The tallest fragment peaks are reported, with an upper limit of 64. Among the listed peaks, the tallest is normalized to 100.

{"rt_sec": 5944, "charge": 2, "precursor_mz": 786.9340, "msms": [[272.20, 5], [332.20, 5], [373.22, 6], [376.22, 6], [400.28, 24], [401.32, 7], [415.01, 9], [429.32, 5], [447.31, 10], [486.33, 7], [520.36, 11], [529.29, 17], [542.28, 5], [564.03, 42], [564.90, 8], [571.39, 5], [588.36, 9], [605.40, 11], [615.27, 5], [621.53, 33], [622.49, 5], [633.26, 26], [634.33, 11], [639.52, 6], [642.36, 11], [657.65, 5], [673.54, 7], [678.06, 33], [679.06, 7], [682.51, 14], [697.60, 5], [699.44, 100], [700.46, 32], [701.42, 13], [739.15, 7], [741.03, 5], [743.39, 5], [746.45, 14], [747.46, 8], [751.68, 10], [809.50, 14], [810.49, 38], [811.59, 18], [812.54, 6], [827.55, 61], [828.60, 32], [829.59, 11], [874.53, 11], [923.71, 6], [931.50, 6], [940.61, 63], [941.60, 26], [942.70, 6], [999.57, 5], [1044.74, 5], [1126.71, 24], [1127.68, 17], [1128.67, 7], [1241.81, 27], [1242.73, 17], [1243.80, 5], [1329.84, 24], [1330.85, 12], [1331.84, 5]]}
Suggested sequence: AFIDWLQGLERPK - very high, 99%
Modifications: none | Cleavages seen: 11 of 12 | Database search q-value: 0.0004 | Neutral mass: 1571.853 Da
Matched peaks: 332.20 b3+, 400.28 y3+, 401.32 y3+ iso1, 429.32 b4-H2O+, 447.31 b4+, 529.29 y4+, 564.03 y9++, 605.40 a5+, 615.27 b5-H2O+, 621.53 y10++, 633.26 b5+, 634.33 b5+ iso1, 642.36 y5+, 678.06 y11++, 682.51 y6-NH3+, 699.44 y6+, 700.46 y6+ iso1, 746.45 b6+, 747.46 b6+ iso1, 751.68 y12++, 809.50 y7-H2O+, 810.49 y7-NH3+, 811.59 y7-NH3+ iso1, 827.55 y7+, 828.60 y7+ iso1, 874.53 b7+, 931.50 b8+, 940.61 y8+, 941.60 y8+ iso1, 1044.74 b9+, 1126.71 y9+, 1127.68 y9+ iso1, 1241.81 y10+, 1242.73 y10+ iso1, 1329.84 b11+, 1330.85 b11+ iso1

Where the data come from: The study's record names Mesomycoplasma hyopneumoniae 232 and Mycoplasma feriruminatoris. Recorded for this sample: strain: 232; material: cells; medium: Hayflick medium without glucose with 0.5% sodium pyruvate; time: 48 h growth. Digest: trypsin. Spectra were acquired by CID fragmentation; the instrument was LTQ Orbitrap Velos. Fragment m/z values are accurate only to about 0.5.